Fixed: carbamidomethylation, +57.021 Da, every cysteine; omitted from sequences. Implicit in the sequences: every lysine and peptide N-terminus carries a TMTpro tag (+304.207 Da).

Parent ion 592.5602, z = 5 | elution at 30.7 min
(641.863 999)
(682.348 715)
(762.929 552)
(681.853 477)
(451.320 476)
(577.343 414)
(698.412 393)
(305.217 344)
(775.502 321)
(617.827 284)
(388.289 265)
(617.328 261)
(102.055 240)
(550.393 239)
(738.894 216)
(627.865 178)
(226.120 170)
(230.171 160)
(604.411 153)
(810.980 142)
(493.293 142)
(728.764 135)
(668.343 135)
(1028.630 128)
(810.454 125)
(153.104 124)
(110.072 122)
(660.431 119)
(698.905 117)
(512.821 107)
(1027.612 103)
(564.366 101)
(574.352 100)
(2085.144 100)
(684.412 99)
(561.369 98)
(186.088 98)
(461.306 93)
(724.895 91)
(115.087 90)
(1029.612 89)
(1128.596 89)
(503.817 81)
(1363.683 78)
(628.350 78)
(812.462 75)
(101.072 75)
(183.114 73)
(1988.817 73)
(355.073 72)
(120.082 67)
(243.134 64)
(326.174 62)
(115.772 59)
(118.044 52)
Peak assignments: immonium Q at 101.072; immonium E at 102.055; cleaved tag at 305.217; y1 at 451.320; b4-H2O²⁺ at 503.817; b4²⁺ at 512.821; y2 at 550.393; b5²⁺ at 577.343; y5²⁺ at 604.411; b6²⁺ at 641.863; b7²⁺ at 698.412; b11³⁺ at 728.764; b8²⁺ at 762.929; y4 at 775.502; b9²⁺ at 812.462
Rank 1: KAESEELEVQKPQVK
How sure: near certain, 99%
Mods: only the fixed ones
Elemental formula: C107[13C]28H228N24[15N]8O39
Theoretical neutral mass: 2957.7544 Da
Share of listed intensity explained: 45%
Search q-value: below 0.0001
Protein: SRC kinase signaling inhibitor 1 (Srcin1, Q9QWI6)
Residues: 1107-1121
Order not fixed by the main ion series: K1-S4, P12-Q13

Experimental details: Sample: Mus musculus. Sample conditions: material: medial prefrontal cortex. Cleavage enzyme: trypsin. Instrument used: Orbitrap Fusion Lumos.